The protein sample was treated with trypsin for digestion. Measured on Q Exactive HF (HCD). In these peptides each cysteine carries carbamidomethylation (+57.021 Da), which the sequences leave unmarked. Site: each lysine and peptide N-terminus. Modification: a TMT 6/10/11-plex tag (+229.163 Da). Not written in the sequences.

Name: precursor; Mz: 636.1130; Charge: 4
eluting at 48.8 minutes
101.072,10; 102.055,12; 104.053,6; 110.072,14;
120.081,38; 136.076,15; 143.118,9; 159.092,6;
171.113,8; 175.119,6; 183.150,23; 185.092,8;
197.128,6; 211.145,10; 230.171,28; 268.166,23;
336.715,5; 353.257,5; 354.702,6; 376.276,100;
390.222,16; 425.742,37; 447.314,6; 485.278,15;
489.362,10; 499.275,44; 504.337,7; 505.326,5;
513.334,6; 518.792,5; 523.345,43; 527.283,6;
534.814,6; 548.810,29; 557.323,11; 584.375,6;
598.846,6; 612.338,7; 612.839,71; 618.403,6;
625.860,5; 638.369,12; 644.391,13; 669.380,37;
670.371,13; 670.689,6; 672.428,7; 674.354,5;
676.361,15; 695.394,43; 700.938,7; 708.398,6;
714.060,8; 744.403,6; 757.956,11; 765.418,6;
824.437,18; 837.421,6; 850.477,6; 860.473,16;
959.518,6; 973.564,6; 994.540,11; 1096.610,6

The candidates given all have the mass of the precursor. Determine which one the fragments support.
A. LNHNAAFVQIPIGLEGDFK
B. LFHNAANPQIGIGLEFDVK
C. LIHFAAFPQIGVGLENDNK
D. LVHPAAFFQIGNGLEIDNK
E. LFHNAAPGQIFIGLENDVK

Choice A, LNHNAAFVQIPIGLEGDFK. The matched b and y ions number 16 for A, 3 for B, 2 for C, 1 for D and 1 for E.

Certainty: 99%
What each peak is:
- 376.276: y1+
- 612.839: b9++
- 499.275: b7++
- 695.394: y4+
- 523.345: y2+
- 120.081: F immonium
- 669.380: b10++
- 425.742: b6++
- 548.810: b8++
- 230.171: intact tag
- 268.166: internal PIG
- 183.150: internal IP-CO
- 824.437: y5+
- 390.222: b5++
- 110.072: H immonium
- 102.055: E immonium
- 638.369: y3+
- 994.540: y7+
- 211.145: internal IP
- 101.072: Q immonium
- 143.118: internal IG-CO
- 171.113: internal IG
- 354.702: b4++
- 708.398: b4+
- 850.477: b6+
- 1096.610: b8+